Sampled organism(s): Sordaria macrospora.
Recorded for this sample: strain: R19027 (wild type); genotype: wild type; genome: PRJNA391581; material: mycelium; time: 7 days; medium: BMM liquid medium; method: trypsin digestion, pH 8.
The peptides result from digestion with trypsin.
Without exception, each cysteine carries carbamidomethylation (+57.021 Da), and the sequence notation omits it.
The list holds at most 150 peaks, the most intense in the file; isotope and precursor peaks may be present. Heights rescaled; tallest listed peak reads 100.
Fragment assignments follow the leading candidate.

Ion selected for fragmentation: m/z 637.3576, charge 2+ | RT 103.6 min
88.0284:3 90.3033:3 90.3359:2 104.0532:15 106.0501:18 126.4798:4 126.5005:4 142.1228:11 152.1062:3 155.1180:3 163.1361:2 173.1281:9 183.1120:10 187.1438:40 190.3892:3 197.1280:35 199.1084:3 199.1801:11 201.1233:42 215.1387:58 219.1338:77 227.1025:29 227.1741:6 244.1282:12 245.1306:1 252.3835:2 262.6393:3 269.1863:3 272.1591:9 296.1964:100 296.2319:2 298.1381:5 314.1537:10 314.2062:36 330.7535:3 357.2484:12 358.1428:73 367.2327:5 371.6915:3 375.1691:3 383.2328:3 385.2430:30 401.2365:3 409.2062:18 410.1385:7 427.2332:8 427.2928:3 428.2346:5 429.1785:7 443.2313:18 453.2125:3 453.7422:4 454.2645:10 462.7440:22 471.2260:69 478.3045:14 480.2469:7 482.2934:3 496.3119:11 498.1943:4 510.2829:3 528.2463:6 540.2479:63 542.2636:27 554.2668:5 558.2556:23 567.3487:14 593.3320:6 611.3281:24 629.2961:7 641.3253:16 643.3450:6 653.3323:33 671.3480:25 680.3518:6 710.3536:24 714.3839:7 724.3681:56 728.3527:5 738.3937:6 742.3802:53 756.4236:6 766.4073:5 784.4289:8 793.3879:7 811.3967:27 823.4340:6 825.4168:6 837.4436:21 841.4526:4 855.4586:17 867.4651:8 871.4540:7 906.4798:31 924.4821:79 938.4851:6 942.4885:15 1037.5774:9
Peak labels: 106.05 is y1+ +S; 219.13 is y2+ +L; 215.14 is b2+ +LT; 314.21 is b3+ +V; 385.24 is b4+ +A; 482.29 is b5+ +P; 611.33 is b6+ +E; 742.38 is b7+ +M; 855.46 is b8+ +L; 942.49 is b9+ +S; 201.12 is y2-H2O+; 401.24 is y4-H2O+; 871.45 is y8-H2O+; 197.13 is b2-H2O+; 296.20 is b3-H2O+; 367.23 is b4-H2O+; 593.33 is b6-H2O+; 724.37 is b7-H2O+; 837.44 is b8-H2O+; 924.48 is b9-H2O+; 1037.58 is b10-H2O+; 187.14 is a2+; 357.25 is a4+; 714.38 is a7+; 199.11 is int PE-CO; 199.18 is int LL-CO; 227.10 is int PE; 227.17 is int LL; 245.13 is int ML; 272.16 is int TVA; 298.14 is int APE; 358.14 is int PEM; 427.29 is int LSLL; 429.18 is int APEM; 471.23 is int PEML; 558.26 is int PEMLS; 104.05 is imm M
First choice: LTVAPEMLSLLS
Match confidence: firm, 99%
Lower-ranked matches: none in contention
Error: +0.6 ppm; Explained intensity: 63%; Cleavages seen: 10 of 11; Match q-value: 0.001; Protein match: Phosphomannomutase (SMACR_00611, A0A8S8ZKK7); Stretches of unproven order: L1-T2